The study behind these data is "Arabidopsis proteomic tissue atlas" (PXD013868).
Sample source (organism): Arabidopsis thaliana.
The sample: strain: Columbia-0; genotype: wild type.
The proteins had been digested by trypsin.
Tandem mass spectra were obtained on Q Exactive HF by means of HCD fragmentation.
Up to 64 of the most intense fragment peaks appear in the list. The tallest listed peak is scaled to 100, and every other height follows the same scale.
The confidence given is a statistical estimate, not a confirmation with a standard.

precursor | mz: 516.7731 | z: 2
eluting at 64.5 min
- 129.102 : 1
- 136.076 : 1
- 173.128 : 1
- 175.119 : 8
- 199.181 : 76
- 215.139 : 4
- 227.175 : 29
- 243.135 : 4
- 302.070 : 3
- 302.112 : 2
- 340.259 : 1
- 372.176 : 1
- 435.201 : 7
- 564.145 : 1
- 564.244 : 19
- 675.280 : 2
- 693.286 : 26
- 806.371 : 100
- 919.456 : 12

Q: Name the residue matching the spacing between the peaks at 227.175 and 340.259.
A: The observed gap, 113.084, agrees with the residue mass of leucine or isoleucine (L/I), 113.084.

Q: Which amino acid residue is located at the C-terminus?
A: Arginine, written R.

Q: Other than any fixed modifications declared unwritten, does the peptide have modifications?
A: No reportable modification.

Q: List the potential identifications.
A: IILEEMER (0.99)

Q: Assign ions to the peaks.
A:
806.371 y6
199.181 a2
227.175 b2
693.286 y5
564.244 y4
919.456 y7
175.119 y1
435.201 y3
243.135 LE internal
215.139 LE-CO internal
675.280 y5-H2O
372.176 LEE internal
340.259 b3

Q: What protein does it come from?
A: TSK-associating protein 1 (TSA1, F4ICX9), residues 449 to 456 (shared; other genes: 1).

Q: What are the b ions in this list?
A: b2 and b3.